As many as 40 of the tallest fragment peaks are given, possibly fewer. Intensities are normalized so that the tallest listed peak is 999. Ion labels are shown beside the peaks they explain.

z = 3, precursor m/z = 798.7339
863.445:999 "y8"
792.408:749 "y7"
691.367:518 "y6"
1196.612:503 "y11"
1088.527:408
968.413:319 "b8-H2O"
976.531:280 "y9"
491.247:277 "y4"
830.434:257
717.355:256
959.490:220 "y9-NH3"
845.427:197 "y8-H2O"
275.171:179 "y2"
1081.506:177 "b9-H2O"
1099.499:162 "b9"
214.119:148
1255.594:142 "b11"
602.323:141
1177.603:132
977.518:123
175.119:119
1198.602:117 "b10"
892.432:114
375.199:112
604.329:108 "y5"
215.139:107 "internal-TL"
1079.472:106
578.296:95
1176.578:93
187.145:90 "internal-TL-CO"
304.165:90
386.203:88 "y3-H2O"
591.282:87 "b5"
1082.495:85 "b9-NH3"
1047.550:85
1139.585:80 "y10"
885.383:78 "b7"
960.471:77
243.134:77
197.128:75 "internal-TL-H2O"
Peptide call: VSFQEYMTLVGYLATSLSEQK, 0.99
Mods: none | Precursor mass error: -1.1 ppm | Intensity explained: 70% | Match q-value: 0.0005 | Protein's organism: Danio rerio | Order not shown by the fragments: V1-E5, Y6-M7, T8-L9, S18-E19, Q20-K21

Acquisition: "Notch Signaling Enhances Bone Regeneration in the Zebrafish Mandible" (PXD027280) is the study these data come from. The sample derives from Danio rerio. Experimental condition: material: regenerating mandible tissue. The protease here was trypsin. Measurements were performed with Q Exactive HF as the instrument. Charge deconvolution was applied to those fragments whose charge was readable.